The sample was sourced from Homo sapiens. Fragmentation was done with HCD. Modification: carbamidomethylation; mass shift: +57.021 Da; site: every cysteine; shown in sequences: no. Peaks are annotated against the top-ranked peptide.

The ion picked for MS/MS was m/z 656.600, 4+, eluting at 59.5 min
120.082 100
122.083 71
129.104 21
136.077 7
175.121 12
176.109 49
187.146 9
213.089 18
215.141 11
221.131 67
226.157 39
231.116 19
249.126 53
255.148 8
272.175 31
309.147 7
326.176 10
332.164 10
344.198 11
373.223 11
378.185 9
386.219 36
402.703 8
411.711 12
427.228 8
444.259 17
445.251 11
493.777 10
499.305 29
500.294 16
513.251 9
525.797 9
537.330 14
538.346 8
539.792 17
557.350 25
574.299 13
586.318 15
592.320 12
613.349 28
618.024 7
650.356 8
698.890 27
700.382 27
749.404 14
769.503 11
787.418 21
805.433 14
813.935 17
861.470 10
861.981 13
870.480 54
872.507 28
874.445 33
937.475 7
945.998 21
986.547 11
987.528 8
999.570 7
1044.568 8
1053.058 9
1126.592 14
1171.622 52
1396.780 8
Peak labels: 175.12 is y1, 272.18 is y2, 386.22 is y3, 499.31 is y4, 613.35 is y5, 700.38 is y6, 787.42 is y7, 874.45 is y8, 987.53 is y9, 1171.62 is y11, 586.32 is y11++, 650.36 is y12++, 1396.78 is y13, 698.89 is y13++, 813.94 is y15++, 870.48 is y16++, 1126.59 is b9, 255.15 is y2-NH3, 861.47 is y16-H2O++, 986.55 is y18-H2O++, 187.15 is internal-TL-CO, 215.14 is internal-TL, 221.13 is internal-FT-CO, 226.16 is internal-PK, 231.12 is internal-FT-H2O, 249.13 is internal-FT, 120.08 is immonium F
Candidates, best first: {"HFTFTLHLETPKPSISSSNLNPR": 0.99}
Formula: C118H183N33O35; Share of listed intensity explained: 57%; Source protein: Pregnancy-specific beta-1-glycoprotein 4 (PSG4, Q00888); Residues: 137-159